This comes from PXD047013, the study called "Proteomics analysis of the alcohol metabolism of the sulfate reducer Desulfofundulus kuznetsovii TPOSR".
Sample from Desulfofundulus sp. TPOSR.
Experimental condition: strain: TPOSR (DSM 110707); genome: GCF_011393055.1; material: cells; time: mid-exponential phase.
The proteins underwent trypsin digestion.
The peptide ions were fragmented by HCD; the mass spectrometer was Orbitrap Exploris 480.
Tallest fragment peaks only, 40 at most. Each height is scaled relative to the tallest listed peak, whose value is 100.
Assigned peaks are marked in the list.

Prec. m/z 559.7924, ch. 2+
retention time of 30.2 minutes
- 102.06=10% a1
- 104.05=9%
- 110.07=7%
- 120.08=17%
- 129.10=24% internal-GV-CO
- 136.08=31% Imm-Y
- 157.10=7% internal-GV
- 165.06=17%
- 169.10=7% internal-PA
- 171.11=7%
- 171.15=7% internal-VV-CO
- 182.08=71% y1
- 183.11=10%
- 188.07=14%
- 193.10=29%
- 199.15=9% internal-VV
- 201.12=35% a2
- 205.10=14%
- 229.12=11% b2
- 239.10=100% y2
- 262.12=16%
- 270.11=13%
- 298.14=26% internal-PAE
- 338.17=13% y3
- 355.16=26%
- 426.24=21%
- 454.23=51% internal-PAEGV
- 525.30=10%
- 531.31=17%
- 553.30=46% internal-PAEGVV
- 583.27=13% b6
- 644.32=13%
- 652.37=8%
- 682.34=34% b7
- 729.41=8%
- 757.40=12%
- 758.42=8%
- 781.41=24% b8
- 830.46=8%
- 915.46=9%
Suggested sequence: EVPAEGVVVGY
ID confidence: 0.99
PTMs: none; Formula: C51H79N11O17; Calculated monoisotopic mass: 1117.5655 Da; Explained intensity: 64%; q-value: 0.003; From protein: Acetyl-CoA carboxylase, carboxyltransferase component (SAMN02745219_00002, A0A1M6A4P3); Location: 67-77; Observed mass: 1117.570 Da; Residues whose order the peaks leave open: E1-V2, P3-G6